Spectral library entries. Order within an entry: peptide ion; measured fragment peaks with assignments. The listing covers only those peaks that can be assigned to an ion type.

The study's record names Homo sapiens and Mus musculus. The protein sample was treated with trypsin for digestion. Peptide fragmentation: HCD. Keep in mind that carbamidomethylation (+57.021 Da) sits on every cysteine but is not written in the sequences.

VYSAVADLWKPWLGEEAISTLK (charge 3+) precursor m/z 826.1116
102.055	61	imm(E)
129.103	286	y1-H2O
130.087	69	y1-NH3
136.076	999	imm(Y)
143.119	108	internal-AV-CO
147.114	131	y1
157.134	56	internal-AI-CO
159.077	83	internal-SA
159.092	355	imm(W)
171.114	93	internal-AV
173.129	60	internal-IS-CO
185.129	81	internal-AI
187.072	57	internal-AD
201.124	95	internal-IS
229.117	67	internal-DL
235.144	607	a2
258.144	102	internal-SAV
260.196	64	y2
263.138	226	b2
286.139	96	internal-VAD
300.155	150	internal-ADL
315.181	161	internal-WK
332.160	130	b3-H2O
350.174	76	b3
403.199	94	b4-H2O
421.209	95	b4
448.276	101	y4
736.415	70	y13^2
947.511	159	y9
979.032	72	y17^2
1060.577	63	y10
1107.588	102	y20^2
1246.667	56	y11
1343.725	355	y12
Confidence: very high

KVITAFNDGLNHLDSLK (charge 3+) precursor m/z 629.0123
101.108	63	a1
110.072	135	imm(H)
120.081	365	imm(F)
129.103	999	y1-H2O
130.087	135	y1-NH3
147.113	234	y1
200.176	49	a2
210.160	49	b2-H2O
211.145	80	b2-NH3
228.171	70	b2
323.243	49	b3-H2O
341.257	71	b3
347.229	107	y3
462.257	57	y4
498.777	69	y9^2
547.282	79	y10-H2O^2
575.342	82	y5
686.852	82	y12^2
712.399	97	y6
722.367	55	y13^2
722.867	61	y13^2 M+1
826.445	98	y7
829.431	52	y15^2
829.938	65	y15^2 M+1
996.552	96	y9
1111.577	66	y10
1225.622	78	y11
Confidence: very high